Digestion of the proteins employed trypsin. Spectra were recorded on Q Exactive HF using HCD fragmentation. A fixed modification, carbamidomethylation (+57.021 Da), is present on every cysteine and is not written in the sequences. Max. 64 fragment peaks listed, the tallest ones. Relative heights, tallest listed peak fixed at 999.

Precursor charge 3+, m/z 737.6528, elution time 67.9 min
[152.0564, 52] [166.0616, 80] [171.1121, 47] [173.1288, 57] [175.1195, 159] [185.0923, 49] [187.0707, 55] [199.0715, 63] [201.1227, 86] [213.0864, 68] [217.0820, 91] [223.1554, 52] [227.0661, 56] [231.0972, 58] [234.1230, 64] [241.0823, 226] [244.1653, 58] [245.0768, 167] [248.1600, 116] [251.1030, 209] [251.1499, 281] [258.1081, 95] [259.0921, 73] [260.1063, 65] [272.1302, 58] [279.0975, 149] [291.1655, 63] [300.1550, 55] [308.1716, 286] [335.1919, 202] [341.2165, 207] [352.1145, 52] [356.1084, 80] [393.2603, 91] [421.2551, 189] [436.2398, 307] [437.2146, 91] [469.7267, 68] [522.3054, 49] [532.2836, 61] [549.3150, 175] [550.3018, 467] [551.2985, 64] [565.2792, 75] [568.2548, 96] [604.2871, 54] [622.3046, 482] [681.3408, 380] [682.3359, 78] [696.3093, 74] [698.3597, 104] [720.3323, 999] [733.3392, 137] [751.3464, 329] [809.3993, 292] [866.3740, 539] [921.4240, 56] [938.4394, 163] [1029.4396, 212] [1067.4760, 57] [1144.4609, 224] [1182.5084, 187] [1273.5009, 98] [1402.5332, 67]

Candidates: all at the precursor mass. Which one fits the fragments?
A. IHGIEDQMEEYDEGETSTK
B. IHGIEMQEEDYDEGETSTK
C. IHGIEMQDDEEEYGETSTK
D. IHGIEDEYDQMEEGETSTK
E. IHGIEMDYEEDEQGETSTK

B. Series b and y, matched ions: 13 for A, 20 for B, 12 for C, 10 for D and 10 for E.

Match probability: 0.99
Peak annotations:
mz,ion
171.1121,internal GI
187.0707,internal EG
213.0864,internal ET-H2O
217.0820,internal ED-CO
223.1554,a2
227.0661,internal ED-H2O
231.0972,internal ET
241.0823,internal EE-H2O
245.0768,internal ED
248.1600,y2
251.1030,internal DY-CO
251.1499,b2
258.1081,internal QE
259.0921,internal EE
260.1063,internal MQ
279.0975,internal DY
300.1550,internal GIE
308.1716,b3
335.1919,y3
393.2603,a4
421.2551,b4
436.2398,y4
437.2146,internal HGIE
469.7267,b8++
522.3054,a5
532.2836,b5-H2O
550.3018,b5
565.2792,y5
604.2871,y6-H2O
622.3046,y6
681.3408,b6
733.3392,y7-H2O
751.3464,y7
809.3993,b7
866.3740,y8
938.4394,b8
1029.4396,y9
1067.4760,b9
1144.4609,y10
1182.5084,b10
1273.5009,y11